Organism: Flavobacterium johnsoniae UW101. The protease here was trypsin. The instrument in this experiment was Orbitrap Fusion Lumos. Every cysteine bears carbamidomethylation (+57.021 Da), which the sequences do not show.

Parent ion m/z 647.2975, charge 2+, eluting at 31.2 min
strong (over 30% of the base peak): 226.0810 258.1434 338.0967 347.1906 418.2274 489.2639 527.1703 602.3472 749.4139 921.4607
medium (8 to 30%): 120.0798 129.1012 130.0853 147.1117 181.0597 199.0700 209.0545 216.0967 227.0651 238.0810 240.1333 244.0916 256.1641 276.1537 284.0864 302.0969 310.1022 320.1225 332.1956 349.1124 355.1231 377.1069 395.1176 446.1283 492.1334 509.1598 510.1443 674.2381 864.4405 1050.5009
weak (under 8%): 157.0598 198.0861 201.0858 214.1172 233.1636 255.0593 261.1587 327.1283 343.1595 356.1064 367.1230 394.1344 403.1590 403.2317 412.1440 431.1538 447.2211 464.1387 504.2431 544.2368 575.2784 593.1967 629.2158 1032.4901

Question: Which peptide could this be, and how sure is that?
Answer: ENEGDFLAAAEK
Assignment confidence: 0.99

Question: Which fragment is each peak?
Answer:
- y5, 489.2639
- b2-H2O, 226.0810
- y4, 418.2274
- y9, 921.4607
- y3, 347.1906
- y6, 602.3472
- y7, 749.4139
- y2-H2O, 258.1434
- b5-H2O, 527.1703
- y2, 276.1537
- b2, 244.0916
- y8, 864.4405
- y10, 1050.5009
- y1, 147.1117
- imm(F), 120.0798
- y1-H2O, 129.1012
- b3-H2O, 355.1231
- b2-NH3, 227.0651
- a2, 216.0967
- y1-NH3, 130.0853
- internal EGD-H2O, 284.0864
- b6-H2O, 674.2381
- internal FLA, 332.1956
- internal GDF, 320.1225
- internal EGD, 302.0969
- internal LAA, 256.1641
- internal AAA, 214.1172
- internal AAAE, 343.1595
- y10-H2O, 1032.4901
- internal AE, 201.0858
- internal FL, 261.1587
- b4-H2O, 412.1440
- internal FL-CO, 233.1636
- internal FLAA, 403.2317
- b3-NH3, 356.1064
- internal DFLA, 447.2211

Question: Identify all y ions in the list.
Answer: y1, y2, y3, y4, y5, y6, y7, y8, y9 and y10.

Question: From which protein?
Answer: 3,4-dihydroxy-2-butanone 4-phosphate synthase (ribB, A5FI32), residues 32 to 43.